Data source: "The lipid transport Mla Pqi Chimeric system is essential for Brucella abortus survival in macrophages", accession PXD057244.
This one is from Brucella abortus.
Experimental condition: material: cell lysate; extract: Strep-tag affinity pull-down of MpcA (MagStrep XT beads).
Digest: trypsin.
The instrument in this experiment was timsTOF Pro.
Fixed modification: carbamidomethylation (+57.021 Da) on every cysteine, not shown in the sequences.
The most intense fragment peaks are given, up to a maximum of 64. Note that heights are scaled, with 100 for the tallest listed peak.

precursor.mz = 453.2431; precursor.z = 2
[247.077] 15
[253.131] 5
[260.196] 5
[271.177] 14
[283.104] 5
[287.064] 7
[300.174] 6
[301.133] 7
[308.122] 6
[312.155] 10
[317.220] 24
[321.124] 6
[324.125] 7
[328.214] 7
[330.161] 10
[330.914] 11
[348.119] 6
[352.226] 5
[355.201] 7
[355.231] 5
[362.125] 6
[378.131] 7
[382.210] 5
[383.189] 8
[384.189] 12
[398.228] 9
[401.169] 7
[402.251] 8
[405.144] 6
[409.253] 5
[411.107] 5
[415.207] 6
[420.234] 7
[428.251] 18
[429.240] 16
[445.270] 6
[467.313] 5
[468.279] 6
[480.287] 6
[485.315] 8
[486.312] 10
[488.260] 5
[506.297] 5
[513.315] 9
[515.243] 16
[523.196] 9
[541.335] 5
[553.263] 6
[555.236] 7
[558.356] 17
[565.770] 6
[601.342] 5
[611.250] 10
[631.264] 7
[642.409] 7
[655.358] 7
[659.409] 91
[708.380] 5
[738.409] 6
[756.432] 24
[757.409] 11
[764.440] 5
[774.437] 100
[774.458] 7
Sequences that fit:
1. MDTLQGLK	almost certain
Formula: C38H68N10O13S
Mass error: +3.1 ppm
Intensity explained: 46%
Bonds covered: 6 of 7
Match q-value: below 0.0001
From protein: DNA-directed RNA polymerase subunit beta' (rpoC, Q57CP9)
Matched peaks:
[247.077] 15 b2
[253.131] 5 unassigned
[260.196] 5 y2
[271.177] 14 unassigned
[283.104] 5 unassigned
[287.064] 7 unassigned
[300.174] 6 unassigned
[301.133] 7 unassigned
[308.122] 6 unassigned
[312.155] 10 unassigned
[317.220] 24 y3
[321.124] 6 unassigned
[324.125] 7 unassigned
[328.214] 7 unassigned
[330.161] 10 unassigned
[330.914] 11 unassigned
[348.119] 6 b3
[352.226] 5 unassigned
[355.201] 7 unassigned
[355.231] 5 unassigned
[362.125] 6 unassigned
[378.131] 7 unassigned
[382.210] 5 unassigned
[383.189] 8 unassigned
[384.189] 12 unassigned
[398.228] 9 unassigned
[401.169] 7 unassigned
[402.251] 8 unassigned
[405.144] 6 unassigned
[409.253] 5 unassigned
[411.107] 5 unassigned
[415.207] 6 unassigned
[420.234] 7 unassigned
[428.251] 18 y4-NH3
[429.240] 16 unassigned
[445.270] 6 y4
[467.313] 5 unassigned
[468.279] 6 unassigned
[480.287] 6 unassigned
[485.315] 8 unassigned
[486.312] 10 unassigned
[488.260] 5 unassigned
[506.297] 5 unassigned
[513.315] 9 unassigned
[515.243] 16 unassigned
[523.196] 9 unassigned
[541.335] 5 y5-NH3
[553.263] 6 unassigned
[555.236] 7 unassigned
[558.356] 17 y5
[565.770] 6 unassigned
[601.342] 5 unassigned
[611.250] 10 unassigned
[631.264] 7 unassigned
[642.409] 7 unassigned
[655.358] 7 unassigned
[659.409] 91 y6
[708.380] 5 unassigned
[738.409] 6 unassigned
[756.432] 24 y7-H2O
[757.409] 11 y7-NH3
[764.440] 5 unassigned
[774.437] 100 y7
[774.458] 7 unassigned